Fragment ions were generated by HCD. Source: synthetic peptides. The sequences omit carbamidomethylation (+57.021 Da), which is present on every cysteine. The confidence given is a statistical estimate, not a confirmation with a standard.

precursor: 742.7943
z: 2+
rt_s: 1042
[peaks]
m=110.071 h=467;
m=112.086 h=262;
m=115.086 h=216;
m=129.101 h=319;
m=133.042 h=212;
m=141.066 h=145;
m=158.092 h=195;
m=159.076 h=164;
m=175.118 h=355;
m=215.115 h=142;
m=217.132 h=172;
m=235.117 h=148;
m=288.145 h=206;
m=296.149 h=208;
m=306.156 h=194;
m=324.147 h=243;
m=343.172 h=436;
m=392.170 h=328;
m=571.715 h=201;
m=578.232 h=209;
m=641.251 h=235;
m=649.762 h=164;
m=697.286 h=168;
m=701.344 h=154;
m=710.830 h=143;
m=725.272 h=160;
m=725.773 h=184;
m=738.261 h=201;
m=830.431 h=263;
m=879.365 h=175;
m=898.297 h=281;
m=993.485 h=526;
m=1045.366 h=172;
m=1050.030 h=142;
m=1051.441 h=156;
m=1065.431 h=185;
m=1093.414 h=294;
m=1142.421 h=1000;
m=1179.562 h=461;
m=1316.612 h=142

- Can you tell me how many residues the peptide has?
  A total of 12 residues.

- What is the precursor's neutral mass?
  The expression (m/z − 1.00728) × 2 evaluates to 1483.574 Da.

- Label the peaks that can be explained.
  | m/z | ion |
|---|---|
| 175.118 | y1 +R |
| 392.170 | y3 +CG |
| 578.232 | y5 +GE |
| 738.261 | y6 +C |
| 898.297 | y7 +C |
| 1045.366 | y8 +F |
| 1142.421 | y9 +P |
| 571.715 | y9++ |
| 649.762 | y10++ +R |
| 343.172 | b3 +GER |
| 1093.414 | b9 |
| 158.092 | y1-NH3 |
| 215.115 | y2-NH3 |
| 641.251 | y10-NH3++ |
| 159.076 | a2 |
| 112.086 | immonium R-NH3 |
| 133.042 | immonium C(cam) |

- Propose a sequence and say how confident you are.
  GERPFCCGECGR [0.99]

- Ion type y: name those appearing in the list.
  y1, y3, y5, y6, y7, y8, y9 and y10.

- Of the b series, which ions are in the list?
  b3 and b9.